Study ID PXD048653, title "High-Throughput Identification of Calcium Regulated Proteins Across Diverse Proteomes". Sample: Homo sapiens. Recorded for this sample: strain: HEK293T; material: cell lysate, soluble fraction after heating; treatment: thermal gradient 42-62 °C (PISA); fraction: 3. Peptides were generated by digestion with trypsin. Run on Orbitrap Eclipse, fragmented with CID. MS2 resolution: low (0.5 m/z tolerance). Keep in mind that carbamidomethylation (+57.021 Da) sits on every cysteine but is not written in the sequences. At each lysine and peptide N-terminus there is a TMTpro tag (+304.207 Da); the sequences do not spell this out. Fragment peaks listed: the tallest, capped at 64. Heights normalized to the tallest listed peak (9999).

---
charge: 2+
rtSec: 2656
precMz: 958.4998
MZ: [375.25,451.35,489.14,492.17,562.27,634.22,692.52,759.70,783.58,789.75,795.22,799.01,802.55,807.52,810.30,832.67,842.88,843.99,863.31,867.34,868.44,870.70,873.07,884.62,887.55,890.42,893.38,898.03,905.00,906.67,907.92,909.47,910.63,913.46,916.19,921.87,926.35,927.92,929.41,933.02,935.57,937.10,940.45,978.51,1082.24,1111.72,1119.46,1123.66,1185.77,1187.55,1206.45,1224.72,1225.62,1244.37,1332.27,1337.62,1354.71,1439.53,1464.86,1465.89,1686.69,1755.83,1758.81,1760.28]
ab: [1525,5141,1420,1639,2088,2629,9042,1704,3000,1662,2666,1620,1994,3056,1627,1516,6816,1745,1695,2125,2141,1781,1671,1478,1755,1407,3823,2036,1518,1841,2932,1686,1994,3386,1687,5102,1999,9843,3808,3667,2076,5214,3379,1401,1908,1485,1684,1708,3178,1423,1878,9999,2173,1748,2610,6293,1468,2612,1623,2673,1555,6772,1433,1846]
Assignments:
- y1, 451.35
- y3, 692.52
- y4, 807.52
- b7, 978.51
- b9-H2O, 1206.45
- b9, 1224.72
- b9 isotope, 1225.62
- b10, 1337.62
- y10, 1439.53
- b11, 1465.89
Proposed sequence: ATGEEEGMDIQK
Certainty: almost certain, 99%
Also possible: none close
Modified residues: only the fixed ones; Monoisotopic mass: 1914.9854 Da; Error: -0.2 ppm; Backbone bonds with an ion: 6 of 11; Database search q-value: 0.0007; Protein: Protein LTV1 homolog (LTV1, Q96GA3); Residues the ladder does not order: A1-T2, G3-G7